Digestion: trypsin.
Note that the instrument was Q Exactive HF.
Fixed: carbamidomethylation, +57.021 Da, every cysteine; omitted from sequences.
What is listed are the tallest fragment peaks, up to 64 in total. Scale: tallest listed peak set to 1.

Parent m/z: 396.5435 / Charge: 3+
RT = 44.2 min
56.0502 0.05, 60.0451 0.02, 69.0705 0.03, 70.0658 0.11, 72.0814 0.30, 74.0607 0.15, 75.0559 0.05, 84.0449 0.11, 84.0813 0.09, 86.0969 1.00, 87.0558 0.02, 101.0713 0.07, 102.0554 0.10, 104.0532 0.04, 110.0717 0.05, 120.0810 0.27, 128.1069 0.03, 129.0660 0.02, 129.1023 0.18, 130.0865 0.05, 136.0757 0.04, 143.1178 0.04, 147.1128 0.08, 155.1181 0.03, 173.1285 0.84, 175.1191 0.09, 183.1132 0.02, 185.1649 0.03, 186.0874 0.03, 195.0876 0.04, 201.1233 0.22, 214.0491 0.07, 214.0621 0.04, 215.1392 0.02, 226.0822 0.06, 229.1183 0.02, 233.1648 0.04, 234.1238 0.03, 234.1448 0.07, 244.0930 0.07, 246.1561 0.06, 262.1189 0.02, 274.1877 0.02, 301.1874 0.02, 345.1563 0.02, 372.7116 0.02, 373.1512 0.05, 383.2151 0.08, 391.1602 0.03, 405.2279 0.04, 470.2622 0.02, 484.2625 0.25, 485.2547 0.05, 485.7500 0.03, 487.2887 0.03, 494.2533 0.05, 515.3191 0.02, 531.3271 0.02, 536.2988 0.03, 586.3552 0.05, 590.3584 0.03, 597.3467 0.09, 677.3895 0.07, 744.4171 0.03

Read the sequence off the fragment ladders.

The neutral mass is 1186.609 Da for the 3+ precursor at m/z 396.5435.

The y ions, taken from the C-terminus, build up from water plus a proton (19.018):
y1 175.1191: +156.1013 = R
y2 246.1561: +71.0370 = A
y3 383.2151: +137.0590 = H
y4 484.2625: +101.0474 = T
y5 597.3467: +113.0842 = L/I
y6 744.4171: +147.0704 = F
From the end of the y ladder to the whole peptide (MH+): 443.20 = unidentified residues

From these steps alone: {443.20}FLTHAR. Leu and Ile weigh the same, so both are written L.

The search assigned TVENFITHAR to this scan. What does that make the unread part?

Gap 443.20 -> TVEN (443.202)
The whole peptide comes to 1186.609 Da, against 1186.609 measured.

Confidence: 0.99
Peak assignments: 72.0814 is immonium V, 74.0607 is a1, 84.0449 is immonium E-H2O, 86.0969 is immonium L/I, 87.0558 is immonium N, 102.0554 is immonium E, 110.0717 is immonium H, 120.0810 is immonium F, 173.1285 is a2, 175.1191 is y1, 183.1132 is b2-H2O, 201.1233 is b2, 215.1392 is int IT, 226.0822 is int EN-H2O, 229.1183 is int VE, 234.1238 is y4-NH3++, 244.0930 is int EN, 246.1561 is y2, 262.1189 is int NF, 372.7116 is y6++, 373.1512 is int ENF-H2O, 383.2151 is y3, 391.1602 is int ENF, 484.2625 is y4, 494.2533 is y8++, 597.3467 is y5, 744.4171 is y6